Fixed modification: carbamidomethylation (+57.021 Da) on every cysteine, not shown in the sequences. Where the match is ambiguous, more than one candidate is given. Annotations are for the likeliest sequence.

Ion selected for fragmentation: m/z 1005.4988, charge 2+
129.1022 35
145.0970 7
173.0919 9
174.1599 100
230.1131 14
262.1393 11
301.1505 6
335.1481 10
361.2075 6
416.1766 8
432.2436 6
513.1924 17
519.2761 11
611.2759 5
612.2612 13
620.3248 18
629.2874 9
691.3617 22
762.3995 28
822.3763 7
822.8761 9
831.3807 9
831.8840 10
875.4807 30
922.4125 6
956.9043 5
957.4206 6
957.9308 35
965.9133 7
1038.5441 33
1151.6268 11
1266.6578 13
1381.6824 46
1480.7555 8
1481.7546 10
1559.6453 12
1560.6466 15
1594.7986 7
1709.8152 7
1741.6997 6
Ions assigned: y2 262.1393; y3 361.2075; y4 432.2436; y5 519.2761; y6 620.3248; y7 691.3617; y8 762.3995; y9 875.4807; y10 1038.5441; y11 1151.6268; y12 1266.6578; y13 1381.6824; y14 1480.7555; y15 1594.7986; y16 1709.8152; b2 173.0919; b3 230.1131; b4 301.1505; b5 416.1766; b7 629.2874; y1-H2O 129.1022; b6-NH3 513.1924; b7-H2O 611.2759; b7-NH3 612.2612; a2 145.0970; y14 iso1 1481.7546
Likeliest peptide: TAGADNVDDLYLAATSAVDK - good
Modified residues: none
Formula: C85H136N22O34
Precursor mass error: +12.0 ppm
Cleavages seen: 17 of 19
Protein match: Small ribosomal subunit protein bS20 (rpsT, Q88VD4)
Location: 40-59
Measured neutral mass: 2008.983 Da
Residues the ladder does not order: T1-A2, D19-K20

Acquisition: Sample conditions: organism: Lactiplantibacillus plantarum; strain: PCM 2675; material: extracellular vesicles; medium: MRS agar. Digestion: trypsin. Instrument for these spectra: Q Exactive HF.